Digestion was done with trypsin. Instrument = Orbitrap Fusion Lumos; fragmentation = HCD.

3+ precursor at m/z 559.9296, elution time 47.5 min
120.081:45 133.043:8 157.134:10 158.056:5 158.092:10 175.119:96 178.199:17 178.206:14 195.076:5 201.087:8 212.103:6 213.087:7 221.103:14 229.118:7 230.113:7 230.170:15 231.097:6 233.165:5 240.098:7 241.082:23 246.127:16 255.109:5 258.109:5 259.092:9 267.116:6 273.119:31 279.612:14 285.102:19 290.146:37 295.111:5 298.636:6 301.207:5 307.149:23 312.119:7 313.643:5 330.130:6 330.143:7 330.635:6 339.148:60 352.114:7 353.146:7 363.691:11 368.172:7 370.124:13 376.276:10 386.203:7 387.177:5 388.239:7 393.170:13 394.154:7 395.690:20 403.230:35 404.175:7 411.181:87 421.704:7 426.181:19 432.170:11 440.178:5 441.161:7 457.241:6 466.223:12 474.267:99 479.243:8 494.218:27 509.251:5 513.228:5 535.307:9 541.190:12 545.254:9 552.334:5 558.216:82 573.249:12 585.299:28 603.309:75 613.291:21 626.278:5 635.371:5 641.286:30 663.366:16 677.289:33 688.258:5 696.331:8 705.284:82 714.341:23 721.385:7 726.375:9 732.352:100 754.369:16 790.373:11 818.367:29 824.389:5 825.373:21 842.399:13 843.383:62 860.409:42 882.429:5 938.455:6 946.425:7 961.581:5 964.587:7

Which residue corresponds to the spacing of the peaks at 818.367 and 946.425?
Between the peaks lies a gap of 128.058, matching glutamine (Q), for which the residue mass is 128.059.

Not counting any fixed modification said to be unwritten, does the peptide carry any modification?
Yes, this peptide has carbamidomethylation on C1 and oxidation on M4.

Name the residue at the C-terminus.
The residue is arginine (R).

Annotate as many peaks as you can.
mz,ion
175.12,y1 +R
290.15,y2 +D
403.23,y3 +I
474.27,y4 +A
603.31,y5 +E
732.35,y6 +E
860.41,y7 +Q
411.18,b3 +C[+57.0215]LH
558.22,b4 +M[+15.9949]
279.61,b4^2+
705.28,b5 +F
353.15,b5^2+
818.37,b6 +L
946.43,b7 +Q
158.09,y1-NH3
273.12,y2-NH3
386.20,y3-NH3
457.24,y4-NH3
585.30,y5-H2O
714.34,y6-H2O
842.40,y7-H2O
843.38,y7-NH3
421.70,y7-H2O^2+
393.17,b3-H2O
494.22,b4-CH4SO
641.29,b5-CH4SO
754.37,b6-CH4SO
882.43,b7-CH4SO
133.04,a1
246.13,a2
677.29,a5
790.37,a6
201.09,internal-EA
229.12,internal-ID
230.11,internal-QE-CO
231.10,internal-EE-CO
240.10,internal-QE-H2O
241.08,internal-EE-H2O
258.11,internal-QE
259.09,internal-EE
267.12,internal-M[+15.9949]F-CO
285.10,internal-HM[+15.9949]
295.11,internal-M[+15.9949]F
312.12,internal-EEA-H2O
330.13,internal-EEA
432.17,internal-HM[+15.9949]F
545.25,internal-LHM[+15.9949]F
120.08,immonium F

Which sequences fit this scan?
C[+57.0215]LHM[+15.9949]FLQEEAIDR (prob. 99%)

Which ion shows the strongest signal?
The peak at m/z 732.352 comes from y6, that is, the last 6 residues (EEAIDR), charge 1+.

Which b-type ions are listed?
b3, b4, b5, b6 and b7.

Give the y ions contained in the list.
y1, y2, y3, y4, y5, y6 and y7.